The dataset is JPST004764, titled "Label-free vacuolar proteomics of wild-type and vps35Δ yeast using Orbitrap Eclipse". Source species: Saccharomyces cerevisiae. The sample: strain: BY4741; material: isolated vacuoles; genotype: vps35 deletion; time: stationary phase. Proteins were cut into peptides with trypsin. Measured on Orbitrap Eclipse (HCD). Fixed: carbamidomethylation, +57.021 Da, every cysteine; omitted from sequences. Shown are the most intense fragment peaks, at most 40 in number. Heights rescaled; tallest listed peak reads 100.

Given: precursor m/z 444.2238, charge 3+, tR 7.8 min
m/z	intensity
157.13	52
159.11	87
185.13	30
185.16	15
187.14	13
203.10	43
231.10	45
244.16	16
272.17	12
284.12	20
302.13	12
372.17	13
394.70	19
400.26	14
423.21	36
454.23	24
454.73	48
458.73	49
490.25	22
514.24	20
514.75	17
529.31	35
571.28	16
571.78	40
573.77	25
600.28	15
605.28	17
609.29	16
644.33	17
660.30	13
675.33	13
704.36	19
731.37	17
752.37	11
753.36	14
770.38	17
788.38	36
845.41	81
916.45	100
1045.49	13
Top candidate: LATEAGGSDERPK, confident, 99%
Modifications: none
Formula: C54H91N17O22
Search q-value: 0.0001
Taxon: Saccharomyces cerevisiae
Neutral mass: 1329.650 Da
Annotated peaks: a2 (157.13), b2 (185.13), internal TE-CO (203.10), internal TE (231.10), y2 (244.16), internal ATE-H2O (284.12), internal ATE (302.13), y3 (400.26), y8^2 (423.21), y9^2 (458.73), y10-H2O^2 (514.24), y4 (529.31), y11^2 (573.77), y12-H2O^2 (600.28), y12^2 (609.29), y5 (644.33), y6 (731.37), y7-H2O (770.38), y7 (788.38), y8 (845.41), y9 (916.45), y10 (1045.49)